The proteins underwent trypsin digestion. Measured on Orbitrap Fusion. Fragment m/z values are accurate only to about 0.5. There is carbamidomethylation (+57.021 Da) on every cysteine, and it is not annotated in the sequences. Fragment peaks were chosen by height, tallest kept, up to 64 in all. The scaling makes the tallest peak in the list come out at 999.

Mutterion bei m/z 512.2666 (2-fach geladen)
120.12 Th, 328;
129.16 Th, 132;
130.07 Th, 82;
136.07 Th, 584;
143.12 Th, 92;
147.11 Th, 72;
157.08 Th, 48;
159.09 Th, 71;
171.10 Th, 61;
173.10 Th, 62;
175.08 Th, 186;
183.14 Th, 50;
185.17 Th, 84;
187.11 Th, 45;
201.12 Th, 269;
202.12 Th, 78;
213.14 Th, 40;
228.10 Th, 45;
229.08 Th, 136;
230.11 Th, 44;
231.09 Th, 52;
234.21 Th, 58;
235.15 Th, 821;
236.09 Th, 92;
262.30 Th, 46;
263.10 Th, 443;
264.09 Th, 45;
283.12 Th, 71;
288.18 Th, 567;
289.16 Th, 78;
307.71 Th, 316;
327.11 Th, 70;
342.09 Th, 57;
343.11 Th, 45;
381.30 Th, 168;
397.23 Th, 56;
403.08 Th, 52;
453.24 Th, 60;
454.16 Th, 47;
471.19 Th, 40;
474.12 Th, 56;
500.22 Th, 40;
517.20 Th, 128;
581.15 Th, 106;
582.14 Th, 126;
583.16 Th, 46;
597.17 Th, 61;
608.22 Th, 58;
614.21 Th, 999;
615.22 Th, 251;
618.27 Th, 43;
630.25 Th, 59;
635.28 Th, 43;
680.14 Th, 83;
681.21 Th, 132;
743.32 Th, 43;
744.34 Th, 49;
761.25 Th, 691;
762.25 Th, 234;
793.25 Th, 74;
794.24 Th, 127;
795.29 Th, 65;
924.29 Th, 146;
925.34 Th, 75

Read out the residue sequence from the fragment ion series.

Converting the precursor at m/z 512.2666 (2+) to neutral mass gives 1022.519 Da.

y series, read from the C-terminus, beginning at water plus a proton (19.018):
y1 175.08: +156.06 = R
y2 288.18: +113.10 = L/I
y3 403.08: +114.90 = D
y4 517.20: +114.12 = N
y5 614.21: +97.01 = P
y6 761.25: +147.04 = F
y7 924.29: +163.04 = Y
Intact peptide (MH+) less the final y ion: 99.24 = V

Matched to VYFPNDLR, 1022.519 Da calc. The steps do not tell L from I, so the letters chosen there are not shown by the ladders.

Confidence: 99%
Peak annotations:
* 120.12 = Imm-F
* 136.07 = Imm-Y
* 157.08 = y1-H2O
* 175.08 = y1
* 235.15 = a2
* 263.10 = b2
* 288.18 = y2
* 307.71 = y5++
* 381.30 = y6++
* 403.08 = y3
* 500.22 = y4-NH3
* 517.20 = y4
* 597.17 = y5-NH3
* 614.21 = y5
* 615.22 = y5 13C
* 743.32 = y6-H2O
* 744.34 = y6-NH3
* 761.25 = y6
* 762.25 = y6 13C
* 924.29 = y7
* 925.34 = y7 13C